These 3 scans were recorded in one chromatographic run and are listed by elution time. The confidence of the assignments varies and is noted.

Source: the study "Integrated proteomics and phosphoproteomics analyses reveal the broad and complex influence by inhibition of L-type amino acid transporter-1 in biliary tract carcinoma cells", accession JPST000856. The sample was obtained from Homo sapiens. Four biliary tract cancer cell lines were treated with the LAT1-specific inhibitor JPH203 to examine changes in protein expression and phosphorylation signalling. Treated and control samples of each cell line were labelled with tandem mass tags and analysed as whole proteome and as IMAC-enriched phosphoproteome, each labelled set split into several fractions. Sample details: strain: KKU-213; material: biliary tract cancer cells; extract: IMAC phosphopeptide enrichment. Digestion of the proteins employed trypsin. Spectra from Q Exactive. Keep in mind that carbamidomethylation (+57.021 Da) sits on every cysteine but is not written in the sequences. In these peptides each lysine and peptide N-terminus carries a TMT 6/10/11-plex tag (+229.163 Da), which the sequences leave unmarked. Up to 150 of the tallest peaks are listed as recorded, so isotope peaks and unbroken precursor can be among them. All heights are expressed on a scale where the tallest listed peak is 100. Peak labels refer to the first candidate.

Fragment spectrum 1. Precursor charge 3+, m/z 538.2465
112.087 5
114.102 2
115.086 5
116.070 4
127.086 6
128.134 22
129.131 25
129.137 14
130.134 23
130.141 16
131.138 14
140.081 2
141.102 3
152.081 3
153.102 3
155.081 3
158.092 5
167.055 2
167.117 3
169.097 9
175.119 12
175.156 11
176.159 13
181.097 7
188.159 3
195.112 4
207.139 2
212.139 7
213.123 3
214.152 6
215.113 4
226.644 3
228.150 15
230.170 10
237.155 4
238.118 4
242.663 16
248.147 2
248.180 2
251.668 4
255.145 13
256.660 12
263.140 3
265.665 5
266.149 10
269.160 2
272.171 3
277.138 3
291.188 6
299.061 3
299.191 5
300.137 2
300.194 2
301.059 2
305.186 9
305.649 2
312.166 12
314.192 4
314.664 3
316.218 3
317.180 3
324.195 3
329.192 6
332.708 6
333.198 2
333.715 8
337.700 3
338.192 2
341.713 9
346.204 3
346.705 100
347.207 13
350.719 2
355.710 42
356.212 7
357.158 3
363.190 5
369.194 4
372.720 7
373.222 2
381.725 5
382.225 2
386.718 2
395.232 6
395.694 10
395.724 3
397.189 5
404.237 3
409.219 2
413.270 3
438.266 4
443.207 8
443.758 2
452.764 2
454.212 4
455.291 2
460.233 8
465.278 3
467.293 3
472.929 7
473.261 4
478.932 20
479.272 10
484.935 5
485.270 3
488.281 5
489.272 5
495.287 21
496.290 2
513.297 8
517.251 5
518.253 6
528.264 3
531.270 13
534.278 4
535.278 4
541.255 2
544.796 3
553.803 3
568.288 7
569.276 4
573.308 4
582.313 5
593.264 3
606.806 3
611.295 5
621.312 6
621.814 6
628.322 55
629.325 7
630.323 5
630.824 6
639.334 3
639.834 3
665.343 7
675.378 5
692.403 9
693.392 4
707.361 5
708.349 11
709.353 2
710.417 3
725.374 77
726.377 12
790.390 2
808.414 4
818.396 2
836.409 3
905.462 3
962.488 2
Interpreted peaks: 175.119 -> y1 +R | 272.171 -> y2 +P | 329.192 -> y3 +G | 460.233 -> y4 +M | 531.270 -> y5 +A | 628.322 -> y6 +P | 314.664 -> y6 2+ | 725.374 -> y7 +P | 363.190 -> y7 2+ | 277.138 -> b2 2+ +S(+79.97)R | 305.649 -> b3 2+ +G | 158.092 -> y1-NH3 | 255.145 -> y2-NH3 | 312.166 -> y3-NH3 | 443.207 -> y4-NH3 | 611.295 -> y6-NH3 | 708.349 -> y7-NH3 | 808.414 -> y8-H3PO4 | 905.462 -> y9-H3PO4 | 962.488 -> y10-H3PO4 | 455.291 -> b2-H3PO4 | 228.150 -> b2-H3PO4 2+ | 593.264 -> b3-NH3 | 256.660 -> b3-H3PO4 2+ | 305.186 -> b4-H3PO4 2+ | 395.694 -> b5-H3PO4 2+ | 528.264 -> b8-H3PO4 2+ | 266.149 -> PPA internal | 300.137 -> PAM internal | 357.158 -> PAMG internal | 397.189 -> PPAM internal | 454.212 -> PPAMG internal | 112.087 -> imm R-NH3 | 230.170 -> cleaved tag | 128.134 -> reporter | 129.131 -> reporter | 129.137 -> reporter | 130.134 -> reporter | 130.141 -> reporter | 131.138 -> reporter | 629.325 -> y6 M+1 | 630.323 -> y6 M+2 | 709.353 -> y7-NH3 M+1 | 726.377 -> y7 M+1
Best match: S(+79.97)RGPT(+79.97)PPAMGPR
Certainty: 99%

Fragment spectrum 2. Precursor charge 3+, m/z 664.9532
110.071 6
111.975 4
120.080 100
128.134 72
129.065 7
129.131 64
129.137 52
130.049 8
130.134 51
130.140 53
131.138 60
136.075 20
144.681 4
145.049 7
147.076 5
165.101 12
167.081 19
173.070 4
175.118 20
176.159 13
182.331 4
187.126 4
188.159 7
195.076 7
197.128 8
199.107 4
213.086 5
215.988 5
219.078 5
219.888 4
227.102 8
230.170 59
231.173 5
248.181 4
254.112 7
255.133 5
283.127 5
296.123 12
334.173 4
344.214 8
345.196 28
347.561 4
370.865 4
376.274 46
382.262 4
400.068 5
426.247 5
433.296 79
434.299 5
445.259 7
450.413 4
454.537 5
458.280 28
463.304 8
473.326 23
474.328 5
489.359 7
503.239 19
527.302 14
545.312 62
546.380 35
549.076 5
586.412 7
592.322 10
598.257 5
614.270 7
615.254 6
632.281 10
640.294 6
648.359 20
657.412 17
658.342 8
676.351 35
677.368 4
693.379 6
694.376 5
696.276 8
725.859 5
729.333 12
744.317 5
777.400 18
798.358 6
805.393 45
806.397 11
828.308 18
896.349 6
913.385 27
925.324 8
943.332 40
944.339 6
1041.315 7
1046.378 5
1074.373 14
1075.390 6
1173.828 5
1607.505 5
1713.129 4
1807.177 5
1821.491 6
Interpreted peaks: 175.118 -> y1 +R | 227.102 -> y3 2+ +M(+15.99)M | 696.276 -> y5 +EN | 345.196 -> b1 +D | 458.280 -> b2 +I | 545.312 -> b3 +S | 676.351 -> b4 +M | 805.393 -> b5 +E | 503.239 -> y4-CH4SO | 729.333 -> y6-CH4SO | 527.302 -> b3-H2O | 658.342 -> b4-H2O | 648.359 -> a4 | 777.400 -> a5 | 632.281 -> precursor-H3PO4 3+ | 230.170 -> cleaved tag | 128.134 -> reporter | 129.131 -> reporter | 129.137 -> reporter | 130.134 -> reporter | 130.140 -> reporter | 131.138 -> reporter | 231.173 -> cleaved tag M+1 | 806.397 -> b5 M+1
Best match: DISMEIDS(+79.97)PENM(+15.99)MR
Certainty: 60%
Next best: DISMEIDS(+79.97)PENMM(+15.99)R (confidence 30%)

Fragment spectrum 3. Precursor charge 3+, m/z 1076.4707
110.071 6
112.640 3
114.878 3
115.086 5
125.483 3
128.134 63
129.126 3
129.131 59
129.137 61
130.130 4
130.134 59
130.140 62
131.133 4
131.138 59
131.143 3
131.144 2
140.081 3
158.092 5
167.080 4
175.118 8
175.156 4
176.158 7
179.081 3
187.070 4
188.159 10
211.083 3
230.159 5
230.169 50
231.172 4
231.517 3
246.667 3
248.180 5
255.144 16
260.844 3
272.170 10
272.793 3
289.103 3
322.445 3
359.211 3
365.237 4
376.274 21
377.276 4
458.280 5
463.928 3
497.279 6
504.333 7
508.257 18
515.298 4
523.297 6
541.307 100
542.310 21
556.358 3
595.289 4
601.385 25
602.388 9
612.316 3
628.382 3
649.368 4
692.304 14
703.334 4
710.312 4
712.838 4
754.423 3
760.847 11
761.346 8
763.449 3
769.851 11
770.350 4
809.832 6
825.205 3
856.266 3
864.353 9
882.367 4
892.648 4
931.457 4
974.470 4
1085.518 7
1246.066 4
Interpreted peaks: 175.118 -> y1 +R | 272.170 -> y2 +P | 541.307 -> y5 +PAT | 508.257 -> b2 +YD | 595.289 -> b3 +S | 710.312 -> b4 +D | 882.367 -> b6 +GD | 158.092 -> y1-NH3 | 255.144 -> y2-NH3 | 523.297 -> y5-H2O | 692.304 -> b4-H2O | 864.353 -> b6-H2O | 769.851 -> b10-H3PO4 2+ | 809.832 -> b10-H2O 2+ | 365.237 -> a1 | 230.169 -> cleaved tag | 128.134 -> reporter | 129.126 -> reporter | 129.131 -> reporter | 129.137 -> reporter | 130.130 -> reporter | 130.134 -> reporter | 130.140 -> reporter | 131.133 -> reporter | 131.138 -> reporter | 131.143 -> reporter | 131.144 -> reporter | 231.172 -> cleaved tag M+1 | 542.310 -> y5 M+1 | 770.350 -> b10-H3PO4 2+ M+1
Best match: YDSDGDKS(+79.97)DDLVVDVS(+79.97)NEDPATPR
Certainty: 75%
Next best: YDS(+79.97)DGDKS(+79.97)DDLVVDVSNEDPATPR (confidence 10%); something else (confidence 15%)